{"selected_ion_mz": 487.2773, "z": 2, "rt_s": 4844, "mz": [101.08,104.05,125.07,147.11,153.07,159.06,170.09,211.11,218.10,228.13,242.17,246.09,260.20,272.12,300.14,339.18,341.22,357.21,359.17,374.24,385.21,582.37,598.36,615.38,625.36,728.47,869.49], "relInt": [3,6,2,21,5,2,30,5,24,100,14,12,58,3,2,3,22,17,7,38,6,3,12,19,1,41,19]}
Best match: NMLQINIK
Chance of being right: 0.99
Other possibilities: none found
PTMs: none
Theoretical neutral mass: 972.5426 Da
Termini: one end was not made by the enzyme
Residues the ladder does not order: N1-M2, Q4-I5
Fragment annotation:
- 147.11: y1
- 260.20: y2
- 374.24: y3
- 615.38: y5
- 728.47: y6
- 246.09: b2
- 359.17: b3
- 357.21: y3-NH3
- 598.36: y5-NH3
- 218.10: a2
- 228.13: int IN
- 341.22: int INI
- 104.05: M immonium

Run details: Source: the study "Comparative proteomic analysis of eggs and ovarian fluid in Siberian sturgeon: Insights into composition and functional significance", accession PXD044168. Derived from Acipenser baerii. Digestion enzyme: trypsin. The experiment used Orbitrap Exploris 480 as its mass spectrometer.